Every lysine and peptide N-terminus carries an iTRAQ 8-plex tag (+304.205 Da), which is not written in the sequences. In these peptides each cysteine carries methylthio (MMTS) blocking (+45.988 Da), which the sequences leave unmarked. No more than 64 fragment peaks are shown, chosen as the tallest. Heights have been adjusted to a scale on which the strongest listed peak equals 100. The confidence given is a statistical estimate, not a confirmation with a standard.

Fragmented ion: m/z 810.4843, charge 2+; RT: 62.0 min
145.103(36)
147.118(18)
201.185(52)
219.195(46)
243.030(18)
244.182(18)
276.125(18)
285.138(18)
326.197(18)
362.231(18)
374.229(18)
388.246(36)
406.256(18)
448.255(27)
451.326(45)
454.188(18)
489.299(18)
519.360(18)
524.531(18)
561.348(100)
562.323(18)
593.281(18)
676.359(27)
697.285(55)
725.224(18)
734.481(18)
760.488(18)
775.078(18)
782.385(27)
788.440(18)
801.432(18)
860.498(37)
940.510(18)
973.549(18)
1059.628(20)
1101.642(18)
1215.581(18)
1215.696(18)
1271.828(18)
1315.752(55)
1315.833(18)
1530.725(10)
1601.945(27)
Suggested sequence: TLQLALDLVSSR
Probability correct: 99%
Chemical formula: C64[13C]7H126N19[15N]O22
Intensity explained: 17%
Backbone bonds with an ion: 7 of 11
Protein match: Coatomer subunit beta (COPB1, P53618)
Protein positions: 340-351
Measured neutral mass: 1618.954 Da
Identified fragments: 448.255 -> y4, 676.359 -> y6, 860.498 -> y8, 973.549 -> y9, 1101.642 -> y10, 406.256 -> b1, 760.488 -> b4, 1059.628 -> b7

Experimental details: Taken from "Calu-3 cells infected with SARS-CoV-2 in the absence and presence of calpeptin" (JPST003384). The biological material was derived from Homo sapiens. Sample conditions: strain: Calu-3; material: cells. Proteins were subjected to digestion with trypsin. Instrument = TripleTOF 5600.